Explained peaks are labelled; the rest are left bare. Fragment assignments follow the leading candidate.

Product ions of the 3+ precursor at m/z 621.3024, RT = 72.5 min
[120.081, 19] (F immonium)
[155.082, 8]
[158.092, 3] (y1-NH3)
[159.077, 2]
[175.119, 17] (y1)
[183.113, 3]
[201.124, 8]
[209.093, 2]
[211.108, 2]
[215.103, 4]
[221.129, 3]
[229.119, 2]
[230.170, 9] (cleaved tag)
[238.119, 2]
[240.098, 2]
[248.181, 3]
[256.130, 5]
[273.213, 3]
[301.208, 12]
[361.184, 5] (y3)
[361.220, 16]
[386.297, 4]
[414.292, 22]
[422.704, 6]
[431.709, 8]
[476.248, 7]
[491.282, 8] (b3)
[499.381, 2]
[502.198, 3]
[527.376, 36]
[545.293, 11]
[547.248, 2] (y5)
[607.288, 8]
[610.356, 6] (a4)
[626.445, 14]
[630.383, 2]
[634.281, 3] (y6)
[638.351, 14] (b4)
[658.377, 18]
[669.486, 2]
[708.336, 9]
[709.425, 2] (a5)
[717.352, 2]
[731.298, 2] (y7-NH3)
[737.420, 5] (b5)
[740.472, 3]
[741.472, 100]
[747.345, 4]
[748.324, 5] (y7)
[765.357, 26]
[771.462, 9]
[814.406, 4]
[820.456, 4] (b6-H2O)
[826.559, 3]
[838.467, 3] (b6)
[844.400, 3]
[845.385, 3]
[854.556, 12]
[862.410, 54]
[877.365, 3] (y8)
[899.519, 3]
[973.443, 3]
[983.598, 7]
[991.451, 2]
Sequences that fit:
- (+229.16)-GFGFVTFENSADADR: 0.99
Molecular formula: C80[13C]4H121N20[15N]O27
Residues whose order the peaks leave open: G1-G3, A11-D12, A13-D14

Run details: Sample: Homo sapiens. Experimental condition: strain: HEK293; material: cell lysate; treatment: anti-myc co-immunoprecipitation (PMP22 bait); extract: anti-myc immunoprecipitate; method: TMT 6-plex, MudPIT LC-MS/MS. The proteins were cleaved with trypsin. Precursor fragmentation: HCD.